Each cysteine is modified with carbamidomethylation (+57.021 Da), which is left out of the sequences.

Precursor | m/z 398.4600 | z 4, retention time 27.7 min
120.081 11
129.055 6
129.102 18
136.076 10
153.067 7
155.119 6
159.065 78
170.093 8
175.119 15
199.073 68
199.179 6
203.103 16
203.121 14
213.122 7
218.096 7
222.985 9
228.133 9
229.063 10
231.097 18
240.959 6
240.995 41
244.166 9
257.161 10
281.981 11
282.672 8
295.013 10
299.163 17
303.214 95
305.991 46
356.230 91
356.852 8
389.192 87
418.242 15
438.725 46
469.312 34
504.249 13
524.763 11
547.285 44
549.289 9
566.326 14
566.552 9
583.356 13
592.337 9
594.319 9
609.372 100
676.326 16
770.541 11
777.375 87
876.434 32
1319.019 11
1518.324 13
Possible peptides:
- KGVAIN[Deamidated]MVTEEDKR - 75%
- KGVAINMVTEEDKR at M+1 - 20%
Source protein: Eukaryotic initiation factor 4A-I (EIF4A1, P60842)
Peak identities (best match): 303.214 [y2] | 356.230 [b4] | 389.192 [y6^2] | 777.375 [y6] | 438.725 [y7^2] | 547.285 [y4] | 469.312 [b5] | 876.434 [y7] | 231.097 [TE internal] | 203.103 [TE-28 internal] | 676.326 [y5] | 418.242 [y3] | 175.119 [y1] | 566.326 [b6-18] | 504.249 [y8^2] | 228.133 [GVA internal]

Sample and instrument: Sampled organism(s): Homo sapiens. enzyme=trypsin. Fragmentation = HCD.